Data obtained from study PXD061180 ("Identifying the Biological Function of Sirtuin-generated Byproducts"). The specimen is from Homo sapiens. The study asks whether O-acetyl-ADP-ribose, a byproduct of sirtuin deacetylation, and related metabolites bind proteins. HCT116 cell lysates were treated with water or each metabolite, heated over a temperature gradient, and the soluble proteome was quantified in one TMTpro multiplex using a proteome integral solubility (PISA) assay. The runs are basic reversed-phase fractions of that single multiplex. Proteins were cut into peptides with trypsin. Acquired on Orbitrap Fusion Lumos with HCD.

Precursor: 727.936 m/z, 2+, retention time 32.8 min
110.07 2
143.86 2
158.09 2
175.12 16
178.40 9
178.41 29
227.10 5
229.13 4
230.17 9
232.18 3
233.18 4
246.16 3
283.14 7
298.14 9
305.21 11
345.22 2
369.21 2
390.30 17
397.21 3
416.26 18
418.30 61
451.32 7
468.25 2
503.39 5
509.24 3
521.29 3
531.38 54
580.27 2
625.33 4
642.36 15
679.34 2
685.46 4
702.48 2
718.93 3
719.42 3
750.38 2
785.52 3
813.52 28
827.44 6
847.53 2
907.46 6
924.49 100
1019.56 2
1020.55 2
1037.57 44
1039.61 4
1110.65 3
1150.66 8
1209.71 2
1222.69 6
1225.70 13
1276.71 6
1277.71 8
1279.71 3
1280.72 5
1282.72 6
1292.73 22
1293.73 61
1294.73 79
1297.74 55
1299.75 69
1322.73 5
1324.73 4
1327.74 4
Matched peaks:
y1 +R	175.12
y2 +A	246.16
y3 +V	345.22
y4 +A	416.26
y6 +PE	642.36
y8 +GQ	827.44
y9 +P	924.49
y10 +L	1037.57
b1 +[TMTpro]-L	418.30
b2 +L	531.38
b4 +PG	685.46
b5 +Q	813.52
b7 +PE	1039.61
b8 +A	1110.65
b9 +V	1209.71
y1-NH3	158.09
y2-NH3	229.13
y6-NH3	625.33
y9-NH3	907.46
y10-H2O	1019.56
y10-NH3	1020.55
a1	390.30
a2	503.39
a5	785.52
prec-H2O++	718.93
prec-NH3++	719.42
int. PE	227.10
int. PGQ	283.14
int. PEA	298.14
int. PEAV	397.21
int. PEAVA	468.25
int. PGQPE	509.24
int. PGQPEA	580.27
whole tag	305.21
Match: [TMTpro]-LLPGQPEAVAR
Est. probability: 0.99
PTMs: a TMTpro tag on the N-terminus; Elemental formula: C59[13C]7H112N16[15N]2O18; Intensity explained: 51%; Bonds covered: 9 of 10; Organism: Homo sapiens; Observed mass: 1453.857 Da; Order taken from the database: P6-E7